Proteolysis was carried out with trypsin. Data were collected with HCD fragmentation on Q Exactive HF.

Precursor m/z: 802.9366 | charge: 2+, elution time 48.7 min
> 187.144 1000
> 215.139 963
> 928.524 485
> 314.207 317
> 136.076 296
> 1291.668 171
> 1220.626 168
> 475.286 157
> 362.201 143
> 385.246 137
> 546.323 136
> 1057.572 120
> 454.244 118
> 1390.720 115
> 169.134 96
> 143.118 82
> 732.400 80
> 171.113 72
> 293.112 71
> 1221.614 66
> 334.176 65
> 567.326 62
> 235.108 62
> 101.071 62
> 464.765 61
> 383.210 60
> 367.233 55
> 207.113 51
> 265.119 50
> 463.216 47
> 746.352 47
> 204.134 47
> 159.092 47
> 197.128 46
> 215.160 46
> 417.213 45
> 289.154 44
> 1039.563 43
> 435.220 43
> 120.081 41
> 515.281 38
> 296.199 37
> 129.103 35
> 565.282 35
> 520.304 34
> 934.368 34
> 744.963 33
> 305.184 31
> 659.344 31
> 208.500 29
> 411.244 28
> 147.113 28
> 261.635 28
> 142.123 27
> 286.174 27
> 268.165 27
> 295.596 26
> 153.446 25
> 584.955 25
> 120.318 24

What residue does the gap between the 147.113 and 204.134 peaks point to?
The distance between the peaks is 57.021, which fits the residue mass of glycine (G), 57.021.

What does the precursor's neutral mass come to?
Applying (m/z − 1.00728) × 2 yields 1603.859 Da.

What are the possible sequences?
TIVAYEPVWAIGTGK (99%)

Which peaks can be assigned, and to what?
147.113 (y1) | 204.134 (y2) | 305.184 (y3) | 362.201 (y4) | 475.286 (y5) | 546.323 (y6) | 732.400 (y7) | 928.524 (y9) | 464.765 (y9^2+) | 1057.572 (y10) | 1220.626 (y11) | 1291.668 (y12) | 1390.720 (y13) | 215.139 (b2) | 314.207 (b3) | 385.246 (b4) | 129.103 (y1-H2O) | 1039.563 (y10-H2O) | 197.128 (b2-H2O) | 296.199 (b3-H2O) | 367.233 (b4-H2O) | 659.344 (b6-H2O) | 187.144 (a2) | 143.118 (internal VA-CO) | 171.113 (internal VA) | 207.113 (internal AY-CO) | 235.108 (internal AY) | 265.119 (internal YE-CO) | 293.112 (internal YE) | 334.176 (internal VAY) | 383.210 (internal PVW) | 454.244 (internal PVWA) | 463.216 (internal VAYE) | 567.326 (internal PVWAI) | 136.076 (Imm-Y) | 159.092 (Imm-W)

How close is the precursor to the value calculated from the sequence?
The theoretical value, m/z 802.9378, yields a relative error of -1.5 ppm.

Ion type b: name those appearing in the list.
b2, b3 and b4.

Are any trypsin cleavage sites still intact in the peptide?
Missed sites: 0.